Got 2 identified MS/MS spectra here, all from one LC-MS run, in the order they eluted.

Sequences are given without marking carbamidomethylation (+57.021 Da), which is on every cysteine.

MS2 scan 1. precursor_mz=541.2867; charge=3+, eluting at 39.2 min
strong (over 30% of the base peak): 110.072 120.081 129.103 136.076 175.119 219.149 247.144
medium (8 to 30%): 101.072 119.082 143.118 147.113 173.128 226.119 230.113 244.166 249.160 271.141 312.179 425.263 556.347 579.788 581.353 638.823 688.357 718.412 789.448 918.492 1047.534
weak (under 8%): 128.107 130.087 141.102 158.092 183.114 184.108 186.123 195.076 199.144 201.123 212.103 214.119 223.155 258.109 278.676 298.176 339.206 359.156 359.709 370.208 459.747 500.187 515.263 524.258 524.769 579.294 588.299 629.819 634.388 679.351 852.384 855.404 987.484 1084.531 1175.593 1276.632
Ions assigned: 101.072 is Q immonium, 110.072 is H immonium, 120.081 is F immonium, 158.092 is y1-NH3, 173.128 is VT-CO internal, 175.119 is y1, 183.114 is VT-H2O internal, 201.123 is VT internal, 212.103 is TQ-H2O internal, 219.149 is a2, 230.113 is TQ internal, 247.144 is b2, 258.109 is QE internal, 312.179 is y2, 359.156 is TQE internal, 359.709 is y6(2+), 425.263 is y3, 459.747 is y8(2+), 515.263 is y9-H2O(2+), 579.294 is y10-H2O(2+), 579.788 is y10-NH3(2+), 581.353 is y5, 588.299 is y10(2+), 629.819 is y11-H2O(2+), 638.823 is y11(2+), 679.351 is y12-H2O(2+), 688.357 is y12(2+), 718.412 is y6, 789.448 is y7, 918.492 is y8, 1047.534 is y9, 1175.593 is y10, 1276.632 is y11
Proposed sequence: VFVTQEEAHGVLHR
Confidence in the match: confident, 99%
Molecular formula: C72H112N22O21 | Explained intensity: 67% | Taxon: Homo sapiens

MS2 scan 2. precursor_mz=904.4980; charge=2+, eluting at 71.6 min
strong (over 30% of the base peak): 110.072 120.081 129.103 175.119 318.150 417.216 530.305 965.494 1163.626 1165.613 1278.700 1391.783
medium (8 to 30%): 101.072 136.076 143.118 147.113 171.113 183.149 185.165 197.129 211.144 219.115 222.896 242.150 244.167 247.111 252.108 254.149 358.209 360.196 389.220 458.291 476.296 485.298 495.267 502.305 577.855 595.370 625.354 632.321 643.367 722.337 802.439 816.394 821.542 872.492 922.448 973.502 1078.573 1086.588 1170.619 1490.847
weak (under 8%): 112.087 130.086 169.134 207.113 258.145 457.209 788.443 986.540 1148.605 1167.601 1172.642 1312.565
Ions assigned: 110.072 is H immonium, 129.103 is y1-H2O, 130.086 is y1-NH3, 136.076 is Y immonium, 143.118 is a2, 147.113 is y1, 171.113 is b2, 219.115 is M(ox)V-CO internal, 244.167 is y2, 247.111 is M(ox)V internal, 252.108 is HN internal, 254.149 is b3-CH4SO, 318.150 is b3, 358.209 is y3, 360.196 is IM(ox)V internal, 389.220 is a4, 417.216 is b4, 495.267 is y4, 502.305 is a5, 530.305 is b5, 632.321 is y5, 802.439 is y7, 965.494 is y8, 1078.573 is y9, 1165.613 is y10, 1278.700 is y11, 1391.783 is y12, 1490.847 is y13
Proposed sequence: GIM(ox)VLLSIYGLHHNPK
Confidence in the match: confident, 99%
Molecular formula: C83H134N22O21S | Explained intensity: 59%

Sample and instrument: The sample derives from Homo sapiens. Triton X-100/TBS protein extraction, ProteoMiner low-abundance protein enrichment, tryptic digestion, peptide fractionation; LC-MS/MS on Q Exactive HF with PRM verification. Recorded for this sample: material: liver tissue; method: LC-MS/MS, Q Exactive HF. Proteins were subjected to digestion with trypsin. Fragmentation technique: HCD.